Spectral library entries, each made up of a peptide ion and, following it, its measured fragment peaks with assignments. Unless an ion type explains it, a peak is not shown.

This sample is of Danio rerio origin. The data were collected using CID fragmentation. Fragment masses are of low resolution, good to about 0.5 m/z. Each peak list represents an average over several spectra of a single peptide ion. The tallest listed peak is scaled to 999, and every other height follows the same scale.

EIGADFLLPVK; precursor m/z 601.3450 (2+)
325.20	72	y3-H2O
343.40	999	y3
353.20	93	b4-H2O
456.40	868	y4
457.40	210	y4 isotope
468.20	180	b5-H2O
486.40	66	b5
569.40	222	y5
570.60	87	y5 isotope
592.40	140	precursor-H2O++
615.40	348	b6-H2O
716.60	199	y6
717.60	92	y6 isotope
728.40	645	b7-H2O
729.40	346	b7-H2O isotope
746.40	116	b7
831.60	250	y7
832.60	158	y7 isotope
841.40	512	b8-H2O
842.60	298	b8-H2O isotope
859.60	178	b8
860.60	75	b8 isotope
959.60	172	y9
960.60	105	y9 isotope
How sure: very high, 99%

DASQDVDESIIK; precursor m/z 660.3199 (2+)
260.20	191	y2
460.40	537	y4
499.20	166	b5-H2O
523.80	235	y9++
558.40	286	y10-H2O++
567.40	824	y10++
589.40	191	y5
598.40	183	b6-H2O
616.40	361	b6
651.40	999	precursor-H2O++
704.40	928	y6
705.40	435	y6 isotope
731.20	247	b7
803.40	568	y7
804.60	233	y7 isotope
860.40	174	b8
918.60	609	y8
919.60	393	y8 isotope
1173.80	273	b11
How sure: very high, 99%

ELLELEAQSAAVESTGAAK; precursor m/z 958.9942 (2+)
534.40	343	y6
663.40	999	y7
664.40	504	y7 isotope
762.40	663	y8
763.40	307	y8 isotope
798.40	259	b7
833.60	864	y9
834.40	422	y9 isotope
904.40	647	y10
926.60	267	b8
950.00	609	precursor-H2O++
991.60	594	y11
992.60	355	y11 isotope
1013.60	262	b9
1119.60	289	y12
1120.60	249	y12 isotope
1155.60	365	b11
1156.60	229	b11 isotope
1190.60	494	y13
1236.60	251	b12-H2O
1254.60	396	b12
1319.80	250	y14
How sure: very high, 99%